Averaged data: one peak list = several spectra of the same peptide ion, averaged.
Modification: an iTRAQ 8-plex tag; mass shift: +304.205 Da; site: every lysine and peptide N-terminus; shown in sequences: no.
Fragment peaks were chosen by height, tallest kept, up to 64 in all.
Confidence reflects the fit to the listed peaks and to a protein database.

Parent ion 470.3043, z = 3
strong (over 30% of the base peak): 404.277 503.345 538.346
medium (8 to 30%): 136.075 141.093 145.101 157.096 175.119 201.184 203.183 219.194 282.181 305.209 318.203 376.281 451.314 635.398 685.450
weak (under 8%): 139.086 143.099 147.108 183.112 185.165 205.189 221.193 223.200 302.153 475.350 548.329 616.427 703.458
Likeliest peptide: VVISAPSK
Conf.: secure, 99%
Modifications: only the fixed ones; Molecular formula: C50[13C]14H113N15[15N]2O17; Calculated mass: 1407.8911 Da; Intensity explained: 65%; Bond coverage: 7 of 7; Residues whose order the peaks leave open: none
Identified fragments: y1 451.314; y2 538.346; y3 635.398; y3 2+ 318.203; b1 404.277; b2 503.345; b3 616.427; b4 703.458; b4-H2O 685.450; a1 376.281; a2 475.350; whole tag 305.209

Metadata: The sample was prepared from Arabidopsis thaliana. Spectra were acquired by HCD fragmentation.